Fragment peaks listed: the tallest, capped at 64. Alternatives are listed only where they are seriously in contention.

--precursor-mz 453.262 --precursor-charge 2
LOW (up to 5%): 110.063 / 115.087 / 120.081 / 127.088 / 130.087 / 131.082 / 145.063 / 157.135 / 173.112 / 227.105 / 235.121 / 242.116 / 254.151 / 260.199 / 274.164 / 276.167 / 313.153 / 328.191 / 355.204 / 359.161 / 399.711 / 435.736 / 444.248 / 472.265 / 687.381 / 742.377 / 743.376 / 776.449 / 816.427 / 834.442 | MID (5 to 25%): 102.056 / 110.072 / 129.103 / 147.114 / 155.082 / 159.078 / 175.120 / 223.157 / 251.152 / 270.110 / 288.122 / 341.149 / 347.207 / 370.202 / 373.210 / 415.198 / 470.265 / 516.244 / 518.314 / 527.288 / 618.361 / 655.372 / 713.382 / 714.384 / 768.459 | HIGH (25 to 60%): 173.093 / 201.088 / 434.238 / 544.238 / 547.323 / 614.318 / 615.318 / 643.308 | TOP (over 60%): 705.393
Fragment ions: 110.072: immonium H; 120.081: immonium F; 175.120: y1; 223.157: a2; 251.152: b2; 328.191: y5^2+; 370.202: b3-H2O; 518.314: y4; 614.318: b5-H2O; 655.372: y5; 768.459: y6
Peptide call: HLHPFVR - 85% or anything else - 15%
Modified residues: none
Molecular formula: C43H64N14O8
Calculated mass: 904.5032 Da
Bonds covered: 4 of 6
Neutral mass: 904.509 Da
Probably co-isolated: REEEVVSGPPEK [z=3] - 147.114: y1; 373.210: y3; 415.198: b3; 470.265: y4; 527.288: y5; 544.238: b4; 643.308: b5; 742.377: b6

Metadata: Peptides were generated by digestion with trypsin. Instrument: Orbitrap Exploris 480 (fragmentation by HCD).